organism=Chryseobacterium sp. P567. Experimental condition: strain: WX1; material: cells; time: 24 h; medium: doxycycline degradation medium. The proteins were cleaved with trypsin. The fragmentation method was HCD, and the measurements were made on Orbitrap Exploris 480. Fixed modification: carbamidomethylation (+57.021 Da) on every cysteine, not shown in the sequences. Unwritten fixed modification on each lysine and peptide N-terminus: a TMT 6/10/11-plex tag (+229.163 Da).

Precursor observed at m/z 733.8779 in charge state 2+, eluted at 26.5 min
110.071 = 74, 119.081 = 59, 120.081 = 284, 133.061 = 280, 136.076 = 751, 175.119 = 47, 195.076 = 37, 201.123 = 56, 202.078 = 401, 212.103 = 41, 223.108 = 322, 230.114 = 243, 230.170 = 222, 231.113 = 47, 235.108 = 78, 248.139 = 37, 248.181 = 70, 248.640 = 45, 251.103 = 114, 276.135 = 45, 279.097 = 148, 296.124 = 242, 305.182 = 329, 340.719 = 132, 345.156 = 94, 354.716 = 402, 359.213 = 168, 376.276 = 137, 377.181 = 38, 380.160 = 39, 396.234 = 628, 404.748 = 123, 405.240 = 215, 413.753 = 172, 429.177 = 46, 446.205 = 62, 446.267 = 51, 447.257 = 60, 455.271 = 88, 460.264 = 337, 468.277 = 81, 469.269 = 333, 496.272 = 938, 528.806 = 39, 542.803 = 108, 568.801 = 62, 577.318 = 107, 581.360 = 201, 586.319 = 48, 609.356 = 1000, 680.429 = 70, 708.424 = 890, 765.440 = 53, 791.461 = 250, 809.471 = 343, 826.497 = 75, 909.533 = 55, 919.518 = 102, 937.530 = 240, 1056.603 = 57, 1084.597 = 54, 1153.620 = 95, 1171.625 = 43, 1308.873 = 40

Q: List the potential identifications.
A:
1. EHIVTQFSYN, 0.99

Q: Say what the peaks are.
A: {"609.356": "b3", "496.272": "b2", "708.424": "b4", "136.076": "immonium Y", "396.234": "b5-H2O^2", "809.471": "b5", "460.264": "b6-H2O^2", "469.269": "b6^2", "223.108": "int SY-CO", "120.081": "immonium F", "133.061": "y1", "791.461": "b5-H2O", "230.114": "int TQ", "296.124": "y2", "937.530": "b6", "230.170": "tag ion", "405.240": "b5^2", "581.360": "a3", "359.213": "b1", "279.097": "y2-NH3", "251.103": "int SY", "542.803": "b7^2", "577.318": "b8-H2O^2", "919.518": "b6-H2O", "1153.620": "b8-H2O", "468.277": "a2", "235.108": "int FS", "110.071": "immonium H", "680.429": "a4", "1056.603": "a7", "201.123": "int VT", "909.533": "a6", "1084.597": "b7", "586.319": "b8^2", "276.135": "int QF", "1171.625": "b8", "212.103": "int TQ-H2O", "377.181": "int TQF", "248.139": "int QF-CO"}

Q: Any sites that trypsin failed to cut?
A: No.

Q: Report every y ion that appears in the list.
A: y1 and y2.